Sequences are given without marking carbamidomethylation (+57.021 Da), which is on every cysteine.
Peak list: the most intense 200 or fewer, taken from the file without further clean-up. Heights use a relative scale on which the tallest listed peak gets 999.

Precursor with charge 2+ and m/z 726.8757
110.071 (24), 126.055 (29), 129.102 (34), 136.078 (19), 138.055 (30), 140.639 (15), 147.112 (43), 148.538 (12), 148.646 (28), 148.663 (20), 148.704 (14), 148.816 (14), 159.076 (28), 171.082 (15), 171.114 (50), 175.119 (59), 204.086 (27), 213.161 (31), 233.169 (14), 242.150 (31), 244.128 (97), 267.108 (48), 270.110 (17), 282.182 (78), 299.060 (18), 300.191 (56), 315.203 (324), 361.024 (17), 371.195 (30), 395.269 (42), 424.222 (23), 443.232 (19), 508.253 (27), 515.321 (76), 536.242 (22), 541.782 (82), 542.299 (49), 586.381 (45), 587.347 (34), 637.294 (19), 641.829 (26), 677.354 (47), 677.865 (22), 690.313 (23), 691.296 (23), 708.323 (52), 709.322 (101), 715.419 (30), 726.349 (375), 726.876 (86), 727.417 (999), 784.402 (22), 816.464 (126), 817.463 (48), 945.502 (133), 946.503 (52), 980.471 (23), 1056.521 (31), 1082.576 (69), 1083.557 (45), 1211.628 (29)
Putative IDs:
  VAAEHETEINALR 0.99
Modifications: none | Monoisotopic mass: 1451.7369 Da | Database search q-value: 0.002
Fragment assignments: imm H 110.071, b2 171.114, y1 175.119, b3 242.150, b4 371.195, b5 508.253, y9 2+ 541.782, y5 586.381, b6 637.294, y11 2+ 641.829, y12 2+ 677.354, y6 715.419, parent 2+ 726.876, y7 816.464, y7 M+1 817.463, y8 945.502, y8 M+1 946.503, b9 980.471, y9 1082.576, y10 1211.628

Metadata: The sample: organism: Paraescarpia echinospica with endosymbiont; material: trophosome; setting: deep-sea cold seep. Peptides were produced with trypsin as the protease. Instrument | LTQ Orbitrap.